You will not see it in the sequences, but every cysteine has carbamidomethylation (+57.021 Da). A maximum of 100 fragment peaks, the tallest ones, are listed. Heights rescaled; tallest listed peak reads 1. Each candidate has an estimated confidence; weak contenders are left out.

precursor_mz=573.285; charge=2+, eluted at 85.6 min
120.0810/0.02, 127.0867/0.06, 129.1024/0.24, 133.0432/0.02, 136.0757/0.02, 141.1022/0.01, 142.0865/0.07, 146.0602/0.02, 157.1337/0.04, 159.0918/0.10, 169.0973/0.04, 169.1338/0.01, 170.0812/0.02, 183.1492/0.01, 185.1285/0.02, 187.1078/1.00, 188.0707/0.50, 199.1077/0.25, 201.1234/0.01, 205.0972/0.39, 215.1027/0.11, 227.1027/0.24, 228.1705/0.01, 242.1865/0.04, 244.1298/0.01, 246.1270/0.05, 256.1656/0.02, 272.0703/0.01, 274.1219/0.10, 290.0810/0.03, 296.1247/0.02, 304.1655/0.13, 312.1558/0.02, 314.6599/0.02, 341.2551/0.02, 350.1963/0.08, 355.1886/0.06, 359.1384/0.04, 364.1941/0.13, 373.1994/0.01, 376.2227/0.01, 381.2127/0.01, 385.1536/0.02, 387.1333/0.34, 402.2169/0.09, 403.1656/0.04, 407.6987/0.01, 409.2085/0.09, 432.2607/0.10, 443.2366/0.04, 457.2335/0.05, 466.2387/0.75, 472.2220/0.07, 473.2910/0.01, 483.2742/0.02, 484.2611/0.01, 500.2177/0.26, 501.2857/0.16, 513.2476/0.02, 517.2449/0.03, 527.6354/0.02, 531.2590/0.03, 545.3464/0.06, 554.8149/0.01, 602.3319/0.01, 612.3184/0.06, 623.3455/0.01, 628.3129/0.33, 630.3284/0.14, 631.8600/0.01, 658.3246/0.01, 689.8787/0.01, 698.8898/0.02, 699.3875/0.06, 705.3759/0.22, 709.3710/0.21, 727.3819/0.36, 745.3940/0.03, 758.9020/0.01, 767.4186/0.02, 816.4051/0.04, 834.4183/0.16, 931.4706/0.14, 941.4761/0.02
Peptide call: DVPECLKVW
Confidence: very high
Other contenders: none close
PTMs: only the fixed ones
Chemical formula: C52H80N12O15S
Calculated mass: 1144.5587 Da
Matched intensity: 70%
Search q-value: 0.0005
Precursor neutral mass: 1144.555 Da
Annotation: Imm-C(cam) 133.0432; Imm-W 159.0918; a2 187.1078; internal PE-CO 199.1077; y1 205.0972; b2 215.1027; internal PE 227.1027; internal KV 228.1705; internal LK 242.1865; internal CL-CO 246.1270; internal EC-H2O 272.0703; internal CL 274.1219; internal EC 290.0810; y2 304.1655; b3 312.1558; internal LKV 341.2551; internal ECL-H2O 385.1536; internal PEC 387.1333; internal CLK 402.2169; internal ECL 403.1656; y3 432.2607; y7-H2O²⁺ 457.2335; y7²⁺ 466.2387; internal PECL 500.2177; internal CLKV 501.2857; internal ECLK 531.2590; y4 545.3464; internal PECLK 628.3129; y5 705.3759; internal PECLKV 727.3819; y6-H2O 816.4051; y6 834.4183; y7 931.4706; b8 941.4761

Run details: Cleaved with Asp-N. Which instrument and fragmentation? Orbitrap Exploris 480 and HCD.